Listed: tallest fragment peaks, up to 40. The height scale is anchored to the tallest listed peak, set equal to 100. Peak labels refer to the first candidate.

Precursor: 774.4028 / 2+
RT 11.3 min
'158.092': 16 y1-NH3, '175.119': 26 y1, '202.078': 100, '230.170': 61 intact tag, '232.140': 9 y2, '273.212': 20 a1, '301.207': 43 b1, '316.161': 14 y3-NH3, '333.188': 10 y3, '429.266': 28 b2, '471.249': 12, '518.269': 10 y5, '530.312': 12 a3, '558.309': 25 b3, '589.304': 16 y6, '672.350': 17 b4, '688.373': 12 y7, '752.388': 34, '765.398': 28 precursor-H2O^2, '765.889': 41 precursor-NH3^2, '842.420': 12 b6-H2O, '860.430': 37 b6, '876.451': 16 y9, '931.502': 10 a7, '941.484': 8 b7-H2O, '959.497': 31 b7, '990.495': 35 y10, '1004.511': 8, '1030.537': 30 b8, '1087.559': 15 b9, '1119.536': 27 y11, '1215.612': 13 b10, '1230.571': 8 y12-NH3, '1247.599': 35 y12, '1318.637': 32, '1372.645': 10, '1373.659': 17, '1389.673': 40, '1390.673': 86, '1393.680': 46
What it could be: {"[TMT6plex]-AQENTSVAGQTGR": 0.99}
Modifications: a TMT 6/10/11-plex tag on the N-terminus
Formula: C59[13C]4H107N20[15N]O24
Theoretical neutral mass: 1546.7902 Da
Intensity explained: 63%

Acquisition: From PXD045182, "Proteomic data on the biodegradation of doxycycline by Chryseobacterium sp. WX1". The sample under study is from Chryseobacterium sp. P567. Conditions of this sample: strain: WX1; material: cells; time: 24 h; medium: doxycycline degradation medium. The protein sample was treated with trypsin for digestion. Note that the data were acquired on Orbitrap Exploris 480 with HCD fragmentation.